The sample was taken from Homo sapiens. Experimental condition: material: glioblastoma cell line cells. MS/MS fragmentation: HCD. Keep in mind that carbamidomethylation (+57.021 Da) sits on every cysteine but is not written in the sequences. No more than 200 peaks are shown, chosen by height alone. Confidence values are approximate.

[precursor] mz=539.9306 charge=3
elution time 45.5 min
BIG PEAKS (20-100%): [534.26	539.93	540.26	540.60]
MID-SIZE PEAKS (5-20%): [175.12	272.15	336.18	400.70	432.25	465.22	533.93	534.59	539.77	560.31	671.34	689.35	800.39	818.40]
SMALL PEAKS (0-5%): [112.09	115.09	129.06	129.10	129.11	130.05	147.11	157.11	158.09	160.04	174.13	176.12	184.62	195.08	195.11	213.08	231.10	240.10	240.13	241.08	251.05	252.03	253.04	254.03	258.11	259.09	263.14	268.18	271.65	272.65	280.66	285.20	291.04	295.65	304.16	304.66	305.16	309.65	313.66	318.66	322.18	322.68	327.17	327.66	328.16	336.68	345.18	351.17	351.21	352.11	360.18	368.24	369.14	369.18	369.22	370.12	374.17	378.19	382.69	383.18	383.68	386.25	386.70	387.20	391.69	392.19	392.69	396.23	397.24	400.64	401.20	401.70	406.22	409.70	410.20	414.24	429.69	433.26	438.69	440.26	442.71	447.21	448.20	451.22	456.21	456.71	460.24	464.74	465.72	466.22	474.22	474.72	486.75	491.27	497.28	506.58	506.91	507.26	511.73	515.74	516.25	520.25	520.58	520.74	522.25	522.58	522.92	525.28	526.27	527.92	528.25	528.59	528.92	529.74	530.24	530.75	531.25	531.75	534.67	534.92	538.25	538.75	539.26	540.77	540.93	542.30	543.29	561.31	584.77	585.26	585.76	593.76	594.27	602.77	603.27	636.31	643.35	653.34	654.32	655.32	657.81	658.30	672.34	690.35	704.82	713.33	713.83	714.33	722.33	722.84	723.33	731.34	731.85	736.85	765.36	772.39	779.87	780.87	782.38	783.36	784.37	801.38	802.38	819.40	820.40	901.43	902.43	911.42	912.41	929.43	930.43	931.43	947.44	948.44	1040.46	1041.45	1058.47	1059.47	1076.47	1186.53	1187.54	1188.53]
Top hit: RKEQEEEEQKER (0.99)
PTMs: none; Formula: C64H108N22O27; Precursor error: -3.4 ppm; Explained intensity: 84%; Bond coverage: 11 of 11; Protein match: Apoptotic chromatin condensation inducer in the nucleus (ACIN1, Q9UKV3); Protein positions: 1252-1263; Neutral mass: 1616.770 Da
Peak assignments: 539.93 [precursor+++], 540.26 [precursor+++ isotope], 540.60 [precursor+++ 2nd isotope], 534.26 [precursor-NH3+++], 533.93 [precursor-H2O+++], 534.59 [precursor-NH3+++ isotope], 400.70 [b6++], 175.12 [y1], 689.35 [y5], 560.31 [y4], 336.18 [b5++], 818.40 [y6], 432.25 [y3], 465.22 [b7++], 800.39 [b6], 671.34 [b5], 272.15 [y4-NH3++], 929.43 [b7], 304.16 [y2], 241.08 [int(EE-H2O)], 542.30 [b4], 409.70 [y6++], 271.65 [b4++], 396.23 [b3-H2O], 525.28 [b4-NH3], 401.20 [b6++ isotope], 1058.47 [b8], 947.44 [y7], 465.72 [b7++ isotope], 722.33 [b11++], 801.38 [b6 isotope], 540.93 [precursor+++ 3rd isotope], 529.74 [b8++], 474.22 [y7++], 819.40 [y6 isotope], 690.35 [y5 isotope], 414.24 [b3], 534.92 [precursor-NH3+++ 2nd isotope], 543.29 [y4-NH3], 722.84 [b11++ isotope], 336.68 [b5++ isotope], 593.76 [b9++], 672.34 [b5 isotope], 345.18 [y5++], 456.21 [b7-H2O++], 327.66 [b5-NH3++], 263.14 [b4-NH3++], 391.69 [b6-H2O++], 392.19 [b6-H2O++ isotope], 561.31 [y4 isotope], 240.10 [int(EQ-H2O)], 653.34 [b5-H2O], 930.43 [b7 isotope], 713.33 [b11-H2O++], 259.09 [int(EE)], 731.34 [y11++], 654.32 [b5-NH3], 456.71 [b7-H2O++ isotope], 280.66 [y4++], 783.36 [b6-NH3], 594.27 [b9++ isotope], 912.41 [b7-NH3], 782.38 [b6-H2O], 410.20 [y6++ isotope], 112.09 [imm R-NH3], 1059.47 [b8 isotope], 327.17 [b5-H2O++], 948.44 [y7 isotope], 258.11 [int(EQ)], 474.72 [y7++ isotope], 643.35 [a5], 433.26 [y3 isotope], 772.39 [a6], 655.32 [b5-NH3 isotope], 713.83 [b11-H2O++ isotope], 714.33 [b11-H2O++ 2nd isotope], 520.74 [b8-H2O++], 1186.53 [b9], 272.65 [y4-NH3++ isotope], 157.11 [y1-H2O], 1076.47 [y8], 285.20 [b2], 585.26 [b9-NH3++], 401.70 [b6++ 2nd isotope], 657.81 [b10++], 305.16 [y2 isotope], 723.33 [b11++ 2nd isotope], 1187.54 [b9 isotope], 820.40 [y6 2nd isotope], 784.37 [b6-NH3 isotope], 1040.46 [b8-H2O], 392.69 [b6-H2O++ 2nd isotope], 397.24 [b3-H2O isotope], 911.42 [b7-H2O], 731.85 [y11++ isotope], 231.10 [int(EE-CO)], 176.12 [y1 isotope], 268.18 [b2-NH3], 931.43 [b7 2nd isotope], 129.11 [a1], 901.43 [a7], 584.77 [b9-H2O++], 902.43 [a7 isotope], 466.22 [b7++ 2nd isotope], 158.09 [y1-NH3], 603.27 [y9++ isotope], 1041.45 [b8-NH3], 585.76 [b9-NH3++ isotope], 328.16 [b5-NH3++ isotope], 602.77 [y9++], 802.38 [b6 2nd isotope], 386.25 [a3]